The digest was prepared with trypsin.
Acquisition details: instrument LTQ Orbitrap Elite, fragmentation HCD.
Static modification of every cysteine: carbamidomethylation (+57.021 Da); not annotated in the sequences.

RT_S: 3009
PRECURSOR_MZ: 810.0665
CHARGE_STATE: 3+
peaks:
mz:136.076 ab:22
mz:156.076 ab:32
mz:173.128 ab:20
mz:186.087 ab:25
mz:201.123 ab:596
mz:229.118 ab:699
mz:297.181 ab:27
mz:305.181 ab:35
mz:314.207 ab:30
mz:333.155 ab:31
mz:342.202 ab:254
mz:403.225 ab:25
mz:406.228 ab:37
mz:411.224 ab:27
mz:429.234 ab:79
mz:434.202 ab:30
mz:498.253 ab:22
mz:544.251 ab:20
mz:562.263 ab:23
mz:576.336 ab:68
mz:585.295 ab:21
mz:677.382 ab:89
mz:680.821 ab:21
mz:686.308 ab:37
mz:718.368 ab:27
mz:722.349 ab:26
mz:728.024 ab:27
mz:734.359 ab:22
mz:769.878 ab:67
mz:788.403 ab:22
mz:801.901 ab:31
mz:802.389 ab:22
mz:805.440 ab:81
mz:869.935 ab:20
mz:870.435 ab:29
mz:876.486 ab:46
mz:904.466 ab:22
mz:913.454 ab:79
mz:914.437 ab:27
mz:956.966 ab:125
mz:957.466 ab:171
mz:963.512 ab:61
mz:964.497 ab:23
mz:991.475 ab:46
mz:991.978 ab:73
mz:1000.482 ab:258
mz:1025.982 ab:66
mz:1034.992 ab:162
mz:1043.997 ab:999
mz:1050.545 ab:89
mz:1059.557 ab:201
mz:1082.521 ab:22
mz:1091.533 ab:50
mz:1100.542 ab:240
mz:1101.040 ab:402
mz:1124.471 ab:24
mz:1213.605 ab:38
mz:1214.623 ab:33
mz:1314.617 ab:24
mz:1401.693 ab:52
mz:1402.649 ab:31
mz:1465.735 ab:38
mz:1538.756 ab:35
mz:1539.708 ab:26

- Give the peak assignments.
  305.181 -> y3 +SAK; 406.228 -> y4 +T; 576.336 -> y6 +GL; 677.382 -> y7 +T; 805.440 -> y8 +Q; 403.225 -> y8++; 876.486 -> y9 +A; 963.512 -> y10 +S; 1050.545 -> y11 +S; 1213.605 -> y12 +Y; 1401.693 -> y14 +ST; 1538.756 -> y15 +H; 769.878 -> y15++; 869.935 -> y17++ +SI; 913.454 -> y18++ +S; 956.966 -> y19++ +S; 1000.482 -> y20++ +S; 1043.997 -> y21++ +S; 1100.542 -> y22++ +I; 229.118 -> b2 +DL; 342.202 -> b3 +I; 429.234 -> b4 +S; 991.475 -> y20-H2O++; 991.978 -> y20-NH3++; 1034.992 -> y21-H2O++; 1091.533 -> y22-H2O++; 411.224 -> b4-H2O; 498.253 -> b5-H2O; 680.821 -> b13-H2O++; 201.123 -> a2; 314.207 -> a3; 136.076 -> immonium Y; 870.435 -> y17++ M+1; 957.466 -> y19++ M+1; 1101.040 -> y22++ M+1

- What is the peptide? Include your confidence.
  DLISSSSSIHSTYSSAQTGLTSAK (confidence 99%)

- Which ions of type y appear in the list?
  y3, y4, y6, y7, y8, y9, y10, y11, y12, y14, y15, y17, y18, y19, y20, y21 and y22.

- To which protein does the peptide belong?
  Peptidylprolyl isomerase cyp7 (cyp7, O42941), residues 247 to 270.

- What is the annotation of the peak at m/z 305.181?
  The peak at m/z 305.181 is assigned to y3, which represents the last 3 residues (SAK), charge 1+.